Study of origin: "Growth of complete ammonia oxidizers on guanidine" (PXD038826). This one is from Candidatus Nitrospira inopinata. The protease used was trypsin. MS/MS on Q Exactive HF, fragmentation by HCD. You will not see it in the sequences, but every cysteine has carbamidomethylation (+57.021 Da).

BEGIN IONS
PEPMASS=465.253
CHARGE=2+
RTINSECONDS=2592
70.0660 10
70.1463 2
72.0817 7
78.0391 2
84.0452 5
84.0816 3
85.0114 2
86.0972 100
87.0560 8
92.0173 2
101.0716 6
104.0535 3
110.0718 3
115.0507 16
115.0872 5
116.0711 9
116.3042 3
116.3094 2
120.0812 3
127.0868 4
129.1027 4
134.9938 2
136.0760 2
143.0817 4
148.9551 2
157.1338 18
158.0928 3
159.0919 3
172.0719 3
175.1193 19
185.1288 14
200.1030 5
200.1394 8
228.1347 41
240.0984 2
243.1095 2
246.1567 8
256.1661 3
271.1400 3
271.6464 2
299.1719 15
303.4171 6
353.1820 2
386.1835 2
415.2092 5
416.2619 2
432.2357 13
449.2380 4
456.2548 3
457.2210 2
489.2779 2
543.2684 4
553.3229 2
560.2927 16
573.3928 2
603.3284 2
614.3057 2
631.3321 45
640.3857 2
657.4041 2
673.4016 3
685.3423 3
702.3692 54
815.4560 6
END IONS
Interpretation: [Carbamyl]-ALAAQWAR (fairly high)
Mods: carbamylation on the N-terminus; Formula: C41H64N14O11; Cleavages seen: 7 of 7; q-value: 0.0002; Protein: D-alanine aminotransferase (dat, A0A0S4KTR3); Species: Candidatus Nitrospira; Neutral mass: 928.491 Da
Assignments:
86.0972  immonium L/I
702.3692  y_6
631.3321  y_5
228.1347  b_2
175.1193  y_1
157.1338  internal LA-CO
115.0507  b_1
560.2927  y_4
299.1719  b_3
185.1288  internal LA
432.2357  y_3
87.0560  a_1
246.1567  y_2
200.1394  a_2
815.4560  y_7
101.0716  immonium Q
84.0452  immonium Q-NH3
415.2092  y_3-NH3
200.1030  internal AQ
115.0872  internal AA-CO
543.2684  y_4-NH3
143.0817  internal AA
271.1400  internal AAQ
256.1661  internal LAA
685.3423  y_6-NH3
158.0928  y_1-NH3
159.0919  immonium W
386.1835  internal AQW
457.2210  internal AAQW
614.3057  y_5-NH3